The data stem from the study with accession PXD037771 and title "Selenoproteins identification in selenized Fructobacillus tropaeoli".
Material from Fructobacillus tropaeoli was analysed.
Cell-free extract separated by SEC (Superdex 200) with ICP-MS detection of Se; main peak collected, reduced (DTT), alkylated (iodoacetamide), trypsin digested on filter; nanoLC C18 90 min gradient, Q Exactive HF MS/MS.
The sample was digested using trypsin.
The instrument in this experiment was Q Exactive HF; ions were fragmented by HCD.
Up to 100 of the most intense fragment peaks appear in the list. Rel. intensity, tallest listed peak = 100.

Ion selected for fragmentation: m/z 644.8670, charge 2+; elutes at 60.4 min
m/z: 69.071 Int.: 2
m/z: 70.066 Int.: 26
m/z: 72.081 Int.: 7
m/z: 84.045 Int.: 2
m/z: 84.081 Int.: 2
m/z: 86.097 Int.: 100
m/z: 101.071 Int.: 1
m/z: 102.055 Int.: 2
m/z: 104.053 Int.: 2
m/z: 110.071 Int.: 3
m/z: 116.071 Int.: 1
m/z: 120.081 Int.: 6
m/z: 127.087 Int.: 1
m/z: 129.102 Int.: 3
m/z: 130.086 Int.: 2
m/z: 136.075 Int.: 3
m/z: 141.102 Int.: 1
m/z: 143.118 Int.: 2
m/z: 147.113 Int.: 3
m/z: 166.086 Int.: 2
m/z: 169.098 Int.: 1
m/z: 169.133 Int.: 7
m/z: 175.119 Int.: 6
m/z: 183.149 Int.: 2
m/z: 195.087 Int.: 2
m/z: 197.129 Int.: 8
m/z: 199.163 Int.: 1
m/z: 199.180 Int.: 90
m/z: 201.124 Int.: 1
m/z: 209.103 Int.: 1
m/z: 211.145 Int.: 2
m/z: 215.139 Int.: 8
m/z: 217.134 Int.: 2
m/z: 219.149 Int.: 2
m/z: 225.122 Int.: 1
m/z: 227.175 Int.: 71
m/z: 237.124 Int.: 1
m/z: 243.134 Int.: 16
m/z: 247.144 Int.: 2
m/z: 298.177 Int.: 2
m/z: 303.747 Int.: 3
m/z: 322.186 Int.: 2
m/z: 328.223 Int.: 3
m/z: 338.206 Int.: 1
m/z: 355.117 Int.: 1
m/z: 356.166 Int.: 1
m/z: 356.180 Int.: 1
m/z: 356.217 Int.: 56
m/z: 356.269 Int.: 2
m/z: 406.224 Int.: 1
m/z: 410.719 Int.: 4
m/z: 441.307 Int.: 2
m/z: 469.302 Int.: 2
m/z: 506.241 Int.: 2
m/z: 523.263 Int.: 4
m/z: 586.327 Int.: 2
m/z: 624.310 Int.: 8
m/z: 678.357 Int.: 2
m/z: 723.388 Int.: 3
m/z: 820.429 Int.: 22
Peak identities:
70.066,imm(P)
72.081,imm(V)
84.045,imm(E-H2O)
86.097,imm(L/I)
102.055,imm(E)
120.081,imm(F)
169.133,internal PV-CO
175.119,y1
183.149,internal LP-CO
197.129,internal PV
199.180,a2
201.124,internal VT
211.145,internal LP
215.139,internal IE-CO
225.122,internal IE-H2O
227.175,b2
243.134,internal IE
298.177,internal PVT
322.186,y2
328.223,a3
338.206,b3-H2O
356.217,b3
410.719,y7²⁺
441.307,a4
469.302,b4
506.241,y4-NH3
523.263,y4
624.310,y5
820.429,y7
Peptide matches:
* IIELPVTSNFR | 99%
Formula: C59H97N15O17 | Theoretical neutral mass: 1287.7187 Da | Precursor mass error: +0.6 ppm | Matched intensity: 89% | Bond coverage: 7 of 10 | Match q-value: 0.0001 | Stretches of unproven order: P5-V6, S8-N9